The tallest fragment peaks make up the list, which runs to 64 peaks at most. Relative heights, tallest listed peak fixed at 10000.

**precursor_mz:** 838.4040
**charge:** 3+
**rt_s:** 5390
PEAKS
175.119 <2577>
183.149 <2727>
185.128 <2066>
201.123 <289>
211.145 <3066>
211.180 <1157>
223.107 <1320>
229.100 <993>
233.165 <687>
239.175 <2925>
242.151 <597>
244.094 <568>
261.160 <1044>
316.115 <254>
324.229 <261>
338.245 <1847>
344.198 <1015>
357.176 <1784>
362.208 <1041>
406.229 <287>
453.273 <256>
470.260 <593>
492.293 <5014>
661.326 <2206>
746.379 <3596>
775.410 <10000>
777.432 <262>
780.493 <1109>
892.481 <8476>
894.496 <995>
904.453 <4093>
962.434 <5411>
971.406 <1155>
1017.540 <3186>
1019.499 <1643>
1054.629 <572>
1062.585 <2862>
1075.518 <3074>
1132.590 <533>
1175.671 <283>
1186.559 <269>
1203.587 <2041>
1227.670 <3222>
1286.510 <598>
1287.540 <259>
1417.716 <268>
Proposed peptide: SYNDKYEAWEPLIEPADGFLR
Confidence: 90%
Elemental formula: C116H165N27O36
Calculated mass: 2512.1911 Da
Error: -0.4 ppm
Backbone bonds with an ion: 7 of 20
Annotated peaks: 175.119 -> y1 | 223.107 -> a2 | 244.094 -> internal ADG | 324.229 -> internal PLI | 453.273 -> internal EPLI | 492.293 -> y4 | 661.326 -> y6-NH3 | 775.410 -> y7 | 904.453 -> y8 | 971.406 -> b8 | 1017.540 -> y9 | 1227.670 -> y11
Probable co-eluting peptide: ALADELGIPFLETSAK, 2+, precursor 837.95. Ions: 185.128 -> b2 | 406.229 -> y4 | 892.481 -> y8 | 1062.585 -> y10 | 1175.671 -> y11

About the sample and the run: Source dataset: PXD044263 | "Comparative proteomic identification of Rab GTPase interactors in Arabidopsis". The sample derives from Arabidopsis thaliana. Conditions of this sample: strain: Col-0; material: roots; treatment: naphthyl acetic acid; dose: 5 µM; time: 3 days after treatment (17 days growth); medium: 0.3x Murashige and Skoog, 1% sucrose, liquid; extract: anti-GFP co-immunoprecipitation of crosslinked microsomes. The proteins underwent trypsin digestion. The experiment used Q Exactive as its mass spectrometer.